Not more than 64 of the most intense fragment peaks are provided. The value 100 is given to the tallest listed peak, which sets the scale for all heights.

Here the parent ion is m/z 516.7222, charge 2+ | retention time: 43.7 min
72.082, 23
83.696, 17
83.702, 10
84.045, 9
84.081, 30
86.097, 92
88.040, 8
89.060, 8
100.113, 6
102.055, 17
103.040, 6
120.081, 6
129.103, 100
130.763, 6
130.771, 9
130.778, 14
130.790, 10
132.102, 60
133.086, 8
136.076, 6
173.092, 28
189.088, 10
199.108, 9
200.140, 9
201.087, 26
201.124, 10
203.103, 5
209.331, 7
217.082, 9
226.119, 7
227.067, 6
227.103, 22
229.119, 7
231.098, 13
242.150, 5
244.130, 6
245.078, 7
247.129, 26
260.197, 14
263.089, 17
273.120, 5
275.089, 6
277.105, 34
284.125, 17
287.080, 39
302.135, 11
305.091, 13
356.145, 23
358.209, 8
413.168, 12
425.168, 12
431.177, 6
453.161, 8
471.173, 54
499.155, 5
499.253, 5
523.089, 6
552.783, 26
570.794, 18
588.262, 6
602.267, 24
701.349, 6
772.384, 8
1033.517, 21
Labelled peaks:
- y1 +L, 132.102
- y2 +D, 247.129
- y5 +PEE, 602.267
- b2 +AE, 201.087
- b3 +T, 302.135
- b4 +E, 431.177
- y2-H2O, 229.119
- b3-H2O, 284.125
- b4-H2O, 413.168
- a2, 173.092
- internal EPE, 356.145
- internal PEED, 471.173
- Imm-E-H2O, 84.045
- Imm-L/I, 86.097
- Imm-D, 88.040
- Imm-E, 102.055
Candidate peptides:
* AETEPEEDL 0.99
Modified residues: none | Calculated mass: 1031.4295 Da | Intensity explained: 40% | Bond coverage: 5 of 8 | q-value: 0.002 | Protein: Sodium channel protein type 3 subunit alpha (SCN3A, Q9NY46) | Position in protein: 1155-1163 | Taxon: Homo sapiens | Measured neutral mass: 1031.430 Da | Residues the ladder does not order: A1-E2, P5-E7

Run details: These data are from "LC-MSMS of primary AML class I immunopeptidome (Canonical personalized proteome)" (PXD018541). Derived from Homo sapiens. Sample conditions: material: leukemic blasts; clinical group: acute myeloid leukemia; extract: MHC class I peptides. The workflow contained no protease digestion step. MS used: Q Exactive HF.